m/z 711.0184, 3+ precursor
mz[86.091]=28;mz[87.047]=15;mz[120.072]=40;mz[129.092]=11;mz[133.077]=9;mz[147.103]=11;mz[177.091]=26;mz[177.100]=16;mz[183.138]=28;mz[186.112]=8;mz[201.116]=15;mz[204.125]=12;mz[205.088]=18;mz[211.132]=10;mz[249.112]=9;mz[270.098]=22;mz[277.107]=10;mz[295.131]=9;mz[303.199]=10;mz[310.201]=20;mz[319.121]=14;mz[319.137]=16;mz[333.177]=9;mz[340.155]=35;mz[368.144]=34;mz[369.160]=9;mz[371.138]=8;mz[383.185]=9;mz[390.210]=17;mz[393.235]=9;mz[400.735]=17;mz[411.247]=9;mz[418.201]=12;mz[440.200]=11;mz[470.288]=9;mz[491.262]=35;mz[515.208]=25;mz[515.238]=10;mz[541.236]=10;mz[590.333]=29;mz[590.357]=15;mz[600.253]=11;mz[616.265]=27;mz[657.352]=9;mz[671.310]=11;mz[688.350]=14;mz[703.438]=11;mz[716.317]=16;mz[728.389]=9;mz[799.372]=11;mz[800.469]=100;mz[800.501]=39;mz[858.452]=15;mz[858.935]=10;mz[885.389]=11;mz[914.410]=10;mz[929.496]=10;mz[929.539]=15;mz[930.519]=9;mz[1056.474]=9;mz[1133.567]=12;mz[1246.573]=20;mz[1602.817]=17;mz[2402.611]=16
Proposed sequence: [Carbamidomethyl]-FYFTPGDLGFEPIVTSVGK (40%)
Annotated peaks:
mz[86.091]=28 = none;mz[87.047]=15 = none;mz[120.072]=40 = none;mz[129.092]=11 = none;mz[133.077]=9 = none;mz[147.103]=11 = none;mz[177.091]=26 = none;mz[177.100]=16 = a1;mz[183.138]=28 = none;mz[186.112]=8 = none;mz[201.116]=15 = none;mz[204.125]=12 = none;mz[205.088]=18 = none;mz[211.132]=10 = none;mz[249.112]=9 = none;mz[270.098]=22 = none;mz[277.107]=10 = none;mz[295.131]=9 = none;mz[303.199]=10 = y3;mz[310.201]=20 = none;mz[319.121]=14 = none;mz[319.137]=16 = none;mz[333.177]=9 = none;mz[340.155]=35 = none;mz[368.144]=34 = none;mz[369.160]=9 = none;mz[371.138]=8 = none;mz[383.185]=9 = none;mz[390.210]=17 = none;mz[393.235]=9 = none;mz[400.735]=17 = none;mz[411.247]=9 = none;mz[418.201]=12 = none;mz[440.200]=11 = none;mz[470.288]=9 = none;mz[491.262]=35 = none;mz[515.208]=25 = none;mz[515.238]=10 = b3;mz[541.236]=10 = none;mz[590.333]=29 = none;mz[590.357]=15 = y6;mz[600.253]=11 = none;mz[616.265]=27 = b4;mz[657.352]=9 = none;mz[671.310]=11 = none;mz[688.350]=14 = none;mz[703.438]=11 = y7;mz[716.317]=16 = none;mz[728.389]=9 = none;mz[799.372]=11 = none;mz[800.469]=100 = none;mz[800.501]=39 = y8;mz[858.452]=15 = none;mz[858.935]=10 = none;mz[885.389]=11 = b7;mz[914.410]=10 = none;mz[929.496]=10 = none;mz[929.539]=15 = y9;mz[930.519]=9 = none;mz[1056.474]=9 = none;mz[1133.567]=12 = none;mz[1246.573]=20 = none;mz[1602.817]=17 = none;mz[2402.611]=16 = none

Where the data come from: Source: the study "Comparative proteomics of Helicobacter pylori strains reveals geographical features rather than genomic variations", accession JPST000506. Recorded for this sample: organism: Helicobacter pylori. Digestion of the proteins employed trypsin.